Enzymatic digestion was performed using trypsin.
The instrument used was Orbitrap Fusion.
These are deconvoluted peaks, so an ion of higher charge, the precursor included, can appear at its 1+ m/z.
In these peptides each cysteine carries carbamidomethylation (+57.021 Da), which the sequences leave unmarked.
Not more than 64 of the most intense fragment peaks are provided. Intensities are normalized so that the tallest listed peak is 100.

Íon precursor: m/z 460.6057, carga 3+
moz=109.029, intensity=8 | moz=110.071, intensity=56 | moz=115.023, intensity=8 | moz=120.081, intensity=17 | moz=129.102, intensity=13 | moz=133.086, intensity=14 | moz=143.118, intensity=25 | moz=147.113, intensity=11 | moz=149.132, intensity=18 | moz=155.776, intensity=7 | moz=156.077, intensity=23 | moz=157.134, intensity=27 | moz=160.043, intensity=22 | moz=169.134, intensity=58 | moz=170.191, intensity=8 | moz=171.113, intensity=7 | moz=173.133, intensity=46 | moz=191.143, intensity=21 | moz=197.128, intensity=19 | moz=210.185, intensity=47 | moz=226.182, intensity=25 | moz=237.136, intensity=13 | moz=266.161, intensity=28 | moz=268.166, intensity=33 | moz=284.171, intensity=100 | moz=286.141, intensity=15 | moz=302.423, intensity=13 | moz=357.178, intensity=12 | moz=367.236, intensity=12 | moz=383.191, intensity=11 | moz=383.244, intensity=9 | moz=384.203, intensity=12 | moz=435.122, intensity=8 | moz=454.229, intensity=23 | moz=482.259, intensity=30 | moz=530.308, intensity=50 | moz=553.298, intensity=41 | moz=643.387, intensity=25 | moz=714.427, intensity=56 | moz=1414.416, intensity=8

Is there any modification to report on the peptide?
No modifications to list.

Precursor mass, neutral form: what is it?
1378.795 Da, i.e. (m/z − 1.00728) × 3.

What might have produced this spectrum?
PVAVDALAIFVHK, 0.99

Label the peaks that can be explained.
284.171: y2, 169.134: a2, 714.427: y6, 110.071: H immonium, 530.308: y4, 553.298: b6, 268.166: b3, 482.259: b5, 266.161: y2-H2O, 643.387: y5, 143.118: internal VA-CO, 197.128: b2, 120.081: F immonium, 286.141: internal AVD, 129.102: y1-H2O, 237.136: internal VH, 367.236: b4, 384.203: internal FVH, 357.178: internal AVDA, 147.113: y1, 383.244: y3, 171.113: internal VA

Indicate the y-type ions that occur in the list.
y1, y2, y3, y4, y5 and y6.

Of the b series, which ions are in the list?
b2, b3, b4, b5 and b6.